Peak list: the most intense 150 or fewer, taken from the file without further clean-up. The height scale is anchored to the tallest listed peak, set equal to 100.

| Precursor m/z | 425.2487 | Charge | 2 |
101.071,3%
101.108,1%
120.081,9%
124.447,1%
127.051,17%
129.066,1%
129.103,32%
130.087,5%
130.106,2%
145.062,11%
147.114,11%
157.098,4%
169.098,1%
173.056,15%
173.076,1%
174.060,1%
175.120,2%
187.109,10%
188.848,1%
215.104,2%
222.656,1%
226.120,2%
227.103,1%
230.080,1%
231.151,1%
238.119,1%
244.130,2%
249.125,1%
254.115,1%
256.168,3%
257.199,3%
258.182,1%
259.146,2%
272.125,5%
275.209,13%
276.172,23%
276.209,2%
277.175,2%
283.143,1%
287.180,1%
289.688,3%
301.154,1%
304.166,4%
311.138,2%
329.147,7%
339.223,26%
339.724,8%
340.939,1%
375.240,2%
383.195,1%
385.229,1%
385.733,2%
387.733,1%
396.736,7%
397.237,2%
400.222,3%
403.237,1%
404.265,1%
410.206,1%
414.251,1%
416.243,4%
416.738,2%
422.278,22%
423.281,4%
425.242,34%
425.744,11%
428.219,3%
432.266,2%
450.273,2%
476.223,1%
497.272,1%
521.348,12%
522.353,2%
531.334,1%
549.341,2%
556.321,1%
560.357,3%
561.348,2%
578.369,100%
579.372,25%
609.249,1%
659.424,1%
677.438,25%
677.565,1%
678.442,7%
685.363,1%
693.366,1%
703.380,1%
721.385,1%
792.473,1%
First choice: GDVGVFKK
Estimated probability: 0.99
PTMs: none | Calculated monoisotopic mass: 848.4756 Da | Precursor mass error: +8.5 ppm | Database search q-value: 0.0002 | From protein: ABC transporter (DEACI_0714, A0A8S0Y1X5) | Protein's organism: Acididesulfobacillus acetoxydans | Observed mass: 848.483 Da | Stretches of unproven order: none
Assigned peaks:
ion	m/z
y5	578.369
y1-H2O	129.103
y6^2+	339.223
y5 isotope	579.372
y6	677.438
int FK	276.172
y3	422.278
b2	173.056
y2	275.209
y4	521.348
y1	147.114
a2	145.062
int DV-CO	187.109
imm. F	120.081
y6^2+ isotope	339.724
y6 isotope	678.442
b4	329.147
y7^2+	396.736
y1-NH3	130.087
b3	272.125
int VG	157.098
parent-H2O^2+	416.243
int GVF	304.166
y3 isotope	423.281
a5	400.222
y5^2+	289.688
b5	428.219
y2-H2O	257.199
int VGV	256.168
int DV	215.104
int VFK	375.240
int FK isotope	277.175
y4 isotope	522.353
a3	244.130
int GVFK	432.266
y7^2+ isotope	397.237
b4-H2O	311.138
parent-NH3^2+	416.738
y2 isotope	276.209
y1-H2O isotope	130.106
b7	703.380
y3-H2O	404.265
imm. K	101.108
a4	301.154
b2 isotope	174.060
b5-H2O	410.206
y7	792.473
y7-H2O^2+	387.733
b3-H2O	254.115
int VGVF	403.237
y2-NH3	258.182

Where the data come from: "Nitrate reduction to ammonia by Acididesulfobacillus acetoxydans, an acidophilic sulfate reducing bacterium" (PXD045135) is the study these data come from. The sample was prepared from Acididesulfobacillus acetoxydans. Sample conditions: strain: DSM 29876; material: cells; medium: anoxic basal medium with glycerol and yeast extract; time: mid-exponential phase; treatment: nitrate as electron acceptor (20 mM nitrate). For digestion, trypsin was used. Mass spectrometer Orbitrap Exploris 480, fragmentation HCD.